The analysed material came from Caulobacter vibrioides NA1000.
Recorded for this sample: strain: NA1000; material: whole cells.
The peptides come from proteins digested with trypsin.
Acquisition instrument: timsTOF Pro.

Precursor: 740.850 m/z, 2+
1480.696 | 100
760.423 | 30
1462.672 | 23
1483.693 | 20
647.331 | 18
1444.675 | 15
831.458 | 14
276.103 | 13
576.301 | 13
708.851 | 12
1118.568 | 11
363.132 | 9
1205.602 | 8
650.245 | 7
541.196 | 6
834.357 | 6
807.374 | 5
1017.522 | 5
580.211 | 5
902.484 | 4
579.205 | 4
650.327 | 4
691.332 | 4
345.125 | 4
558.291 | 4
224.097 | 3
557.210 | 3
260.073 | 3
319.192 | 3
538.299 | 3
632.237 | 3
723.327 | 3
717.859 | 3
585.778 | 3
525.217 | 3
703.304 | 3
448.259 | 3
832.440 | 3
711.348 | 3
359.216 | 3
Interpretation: M[Oxidation]QSTDAALAEQATK (near certain, 99%)
Modifications: oxidation on M1
Elemental formula: C59H101N17O25S
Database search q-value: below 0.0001
From protein: 17 kDa surface antigen (CCNA_00359, A0A0H3C5P3)
Observed mass: 1479.685 Da
Order not shown by the fragments: M1-Q2, E10-Q11, A12-K14
Fragment annotation:
1480.696 | 100 precursor
760.423 | 30 y7
1462.672 | 23 ?
1483.693 | 20 ?
647.331 | 18 y6
1444.675 | 15 ?
831.458 | 14 y8
276.103 | 13 b2
576.301 | 13 y5
708.851 | 12 precursor-CH4SO++
1118.568 | 11 y11
363.132 | 9 b3
1205.602 | 8 y12
650.245 | 7 b6
541.196 | 6 ?
834.357 | 6 b8
807.374 | 5 ?
1017.522 | 5 y10
580.211 | 5 ?
902.484 | 4 y9
579.205 | 4 b5
650.327 | 4 ?
691.332 | 4 ?
345.125 | 4 b3-H2O
558.291 | 4 y5-H2O
224.097 | 3 ?
557.210 | 3 ?
260.073 | 3 ?
319.192 | 3 y3
538.299 | 3 ?
632.237 | 3 b6-H2O
723.327 | 3 ?
717.859 | 3 ?
585.778 | 3 ?
525.217 | 3 ?
703.304 | 3 ?
448.259 | 3 ?
832.440 | 3 ?
711.348 | 3 ?
359.216 | 3 ?